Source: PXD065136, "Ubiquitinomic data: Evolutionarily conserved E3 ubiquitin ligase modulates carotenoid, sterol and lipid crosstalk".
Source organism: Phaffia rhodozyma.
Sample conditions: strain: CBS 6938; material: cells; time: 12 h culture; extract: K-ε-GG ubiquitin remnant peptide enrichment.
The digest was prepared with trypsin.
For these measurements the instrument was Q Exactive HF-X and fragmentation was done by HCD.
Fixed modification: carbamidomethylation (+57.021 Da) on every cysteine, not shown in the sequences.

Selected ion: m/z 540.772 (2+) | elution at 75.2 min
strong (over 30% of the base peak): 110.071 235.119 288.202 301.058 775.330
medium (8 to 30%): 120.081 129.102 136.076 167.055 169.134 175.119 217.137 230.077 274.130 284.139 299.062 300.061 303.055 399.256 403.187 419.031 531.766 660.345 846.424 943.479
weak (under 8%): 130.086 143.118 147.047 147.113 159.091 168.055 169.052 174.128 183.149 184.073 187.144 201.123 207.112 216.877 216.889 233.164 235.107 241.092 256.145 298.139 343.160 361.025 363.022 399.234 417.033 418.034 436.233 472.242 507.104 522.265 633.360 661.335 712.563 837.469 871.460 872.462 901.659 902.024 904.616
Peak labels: 175.119 y1 +R, 288.202 y2 +I, 660.345 y5 +WAD, 846.424 y6 +W, 943.479 y7 +P, 472.242 y7++, 235.119 b2 +HP, 403.187 b3-H2O, 775.330 b6-H2O, 531.766 parent-H2O++, 256.145 internal-PW-CO, 284.139 internal-PW, 110.071 imm(H), 159.091 imm(W)
Candidates:
1. HPWWADIR [very strong, 98%]
Modified residues: none | Calculated mass: 1079.5301 Da | Matched intensity: 48% | Order not shown by the fragments: W4-D6